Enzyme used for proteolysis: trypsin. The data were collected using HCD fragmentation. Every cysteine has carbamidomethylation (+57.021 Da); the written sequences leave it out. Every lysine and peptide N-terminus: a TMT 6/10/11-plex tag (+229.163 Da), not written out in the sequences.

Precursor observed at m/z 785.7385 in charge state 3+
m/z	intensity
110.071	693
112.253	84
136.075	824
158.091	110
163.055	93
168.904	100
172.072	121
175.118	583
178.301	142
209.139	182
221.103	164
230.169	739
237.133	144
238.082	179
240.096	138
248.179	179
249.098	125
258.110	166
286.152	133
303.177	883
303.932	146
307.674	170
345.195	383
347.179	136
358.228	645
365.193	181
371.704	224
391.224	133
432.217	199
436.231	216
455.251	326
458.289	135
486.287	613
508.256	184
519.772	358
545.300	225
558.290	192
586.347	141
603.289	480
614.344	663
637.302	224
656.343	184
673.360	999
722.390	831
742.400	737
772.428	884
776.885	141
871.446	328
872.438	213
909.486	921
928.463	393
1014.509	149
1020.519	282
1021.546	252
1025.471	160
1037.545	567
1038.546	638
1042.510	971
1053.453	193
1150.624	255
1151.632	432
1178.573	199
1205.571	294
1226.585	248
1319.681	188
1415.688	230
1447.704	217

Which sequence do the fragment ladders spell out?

Precursor (3+) at m/z 785.7385: neutral mass 2354.194 Da.

From the C-terminus, the y series, with water plus one proton (19.018) as its origin:
y1 175.118: +156.100 = R
y2 303.177: +128.059 = Q
y3 432.217: +129.040 = E
y4 545.300: +113.083 = L/I
y5 673.360: +128.060 = Q
y6 772.428: +99.068 = V
y7 909.486: +137.058 = H
y8 1037.545: +128.059 = Q
y9 1150.624: +113.079 = L/I
Delta mass, final y ion to intact peptide (MH+): 1204.58 = an unassigned stretch

b-ion series, N-terminus onward, starting at 1.007 (a proton):
b1 358.228: +357.221 = Q with the terminal +229.16
b2 486.287: +128.059 = Q
b3 614.344: +128.057 = Q
b4 742.400: +128.056 = Q
b5 871.446: +129.046 = E
b6 928.463: +57.017 = G
b7 1042.510: +114.047 = N
b8 1205.571: +163.061 = Y

It matches QQQQEGNYLQHVQLEQR, which is 2354.193 Da by calculation. The mass differences alone cannot distinguish L from I.

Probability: 99%
Annotated peaks: imm(H) (110.071) | imm(Y) (136.075) | y1-NH3 (158.091) | int(GN) (172.072) | y1 (175.118) | int(HV-CO) (209.139) | tag ion (230.169) | int(HV) (237.133) | int(QE-H2O) (240.096) | int(QE) (258.110) | y2-NH3 (286.152) | y2 (303.177) | b1 (358.228) | int(QHV) (365.193) | y3 (432.217) | y7^2 (455.251) | a2 (458.289) | b2 (486.287) | y4 (545.300) | a3 (586.347) | b3 (614.344) | y5 (673.360) | b4 (742.400) | y6 (772.428) | b5 (871.446) | y7 (909.486) | b6 (928.463) | a7 (1014.509) | y8-NH3 (1020.519) | b7-NH3 (1025.471) | y8 (1037.545) | y8 M+1 (1038.546) | b7 (1042.510) | y9 (1150.624) | b8 (1205.571)